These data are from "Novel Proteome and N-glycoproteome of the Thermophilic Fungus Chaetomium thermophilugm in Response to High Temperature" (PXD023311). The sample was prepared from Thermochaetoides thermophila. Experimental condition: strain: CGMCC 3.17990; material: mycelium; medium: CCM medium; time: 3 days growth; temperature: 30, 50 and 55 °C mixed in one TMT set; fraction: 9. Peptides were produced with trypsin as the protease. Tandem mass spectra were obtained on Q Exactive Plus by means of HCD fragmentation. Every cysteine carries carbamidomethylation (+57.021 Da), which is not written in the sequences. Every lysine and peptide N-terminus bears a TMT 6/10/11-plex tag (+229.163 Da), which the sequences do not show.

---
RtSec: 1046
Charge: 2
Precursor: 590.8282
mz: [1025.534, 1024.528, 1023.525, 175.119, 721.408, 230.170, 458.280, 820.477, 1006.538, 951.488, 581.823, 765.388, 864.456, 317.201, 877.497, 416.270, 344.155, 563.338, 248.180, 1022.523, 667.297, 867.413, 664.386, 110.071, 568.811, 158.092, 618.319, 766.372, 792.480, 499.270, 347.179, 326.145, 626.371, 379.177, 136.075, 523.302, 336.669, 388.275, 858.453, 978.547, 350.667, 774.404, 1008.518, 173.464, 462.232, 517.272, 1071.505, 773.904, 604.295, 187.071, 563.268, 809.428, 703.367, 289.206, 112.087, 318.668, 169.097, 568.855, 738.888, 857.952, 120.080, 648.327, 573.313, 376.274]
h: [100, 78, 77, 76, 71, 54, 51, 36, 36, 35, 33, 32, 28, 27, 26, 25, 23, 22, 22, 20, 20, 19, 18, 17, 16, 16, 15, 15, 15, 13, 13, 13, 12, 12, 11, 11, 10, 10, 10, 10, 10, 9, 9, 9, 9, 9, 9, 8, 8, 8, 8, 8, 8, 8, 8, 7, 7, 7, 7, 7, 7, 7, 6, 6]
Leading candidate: SVFTGVGER, 99%
Formula: C49[13C]4H86N13[15N]O16
Monoisotopic mass: 1179.6451 Da
Precursor mass error: -2.7 ppm
Bonds covered: 8 of 8
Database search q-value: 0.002
From protein: ATP synthase subunit beta (CTHT_0006240, G0RYC9)
Protein positions: 224-232
Species: Chaetomium thermophilum
Termini: one end was not made by the enzyme
Fragment assignments: 175.119: y1; 721.408: b5; 230.170: tag ion; 820.477: b6; 1006.538: b8; 581.823: precursor-H2O^2; 765.388: y7; 864.456: y8; 317.201: b1; 877.497: b7; 416.270: b2; 344.155: y3-NH3; 563.338: b3; 664.386: b4; 158.092: y1-NH3; 618.319: y6; 792.480: a6; 388.275: a2; 978.547: a8; 517.272: y5; 289.206: a1; 112.087: immonium R-NH3; 120.080: immonium F